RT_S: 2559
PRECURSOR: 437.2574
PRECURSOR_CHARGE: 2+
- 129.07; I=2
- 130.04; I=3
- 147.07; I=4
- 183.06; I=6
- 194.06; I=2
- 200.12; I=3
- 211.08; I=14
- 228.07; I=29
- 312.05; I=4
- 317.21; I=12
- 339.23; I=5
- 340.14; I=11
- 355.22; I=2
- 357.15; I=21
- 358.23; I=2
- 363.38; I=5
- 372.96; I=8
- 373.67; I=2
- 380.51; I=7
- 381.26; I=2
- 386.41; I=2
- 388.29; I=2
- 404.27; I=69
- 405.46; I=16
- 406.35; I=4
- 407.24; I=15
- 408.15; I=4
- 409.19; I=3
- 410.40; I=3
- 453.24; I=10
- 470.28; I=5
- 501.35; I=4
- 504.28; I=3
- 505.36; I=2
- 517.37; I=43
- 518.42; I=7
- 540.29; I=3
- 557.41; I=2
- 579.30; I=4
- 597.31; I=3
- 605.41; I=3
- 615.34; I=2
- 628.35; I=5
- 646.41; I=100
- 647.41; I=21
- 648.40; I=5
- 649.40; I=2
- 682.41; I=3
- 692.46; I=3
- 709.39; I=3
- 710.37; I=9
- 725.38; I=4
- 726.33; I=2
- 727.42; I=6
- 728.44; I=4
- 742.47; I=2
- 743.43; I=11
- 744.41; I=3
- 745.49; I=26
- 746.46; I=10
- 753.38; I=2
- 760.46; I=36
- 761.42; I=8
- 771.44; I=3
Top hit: LNEISGIK [99%]
Calculated mass: 872.4967 Da; Matched intensity: 75%; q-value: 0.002; Species: Mesomycoplasma hyopneumoniae; Order not fixed by the main ion series: G6-I7
Interpreted peaks:
| m/z | ion |
|---|---|
| 646.41 | y6 |
| 404.27 | y4 |
| 517.37 | y5 |
| 760.46 | y7 |
| 228.07 | b2 |
| 357.15 | b3 |
| 647.41 | y6 isotope |
| 405.46 | y4 isotope |
| 211.08 | b2-NH3 |
| 317.21 | y3 |
| 340.14 | b3-NH3 |
| 743.43 | y7-NH3 |
| 453.24 | b4-NH3 |
| 710.37 | b7-NH3 |
| 761.42 | y7 isotope |
| 518.42 | y5 isotope |
| 727.42 | b7 |
| 339.23 | b3-H2O |
| 470.28 | b4 |
| 628.35 | y6-H2O |
| 147.07 | y1 |
| 597.31 | b6-NH3 |
| 540.29 | b5-NH3 |
| 744.41 | y7-NH3 isotope |
| 200.12 | a2 |
| 709.39 | b7-H2O |
| 129.07 | y1-H2O |
| 557.41 | b5 |
| 358.23 | b3 isotope |
| 742.47 | y7-H2O |
| 386.41 | y4-H2O |

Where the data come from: The study covers Mesomycoplasma hyopneumoniae 232 and Mycoplasma feriruminatoris. Proteolytic enzyme: trypsin. The fragmentation method was CID, and the measurements were made on LTQ Orbitrap Velos. Expect fragment mass errors of up to 0.5 m/z.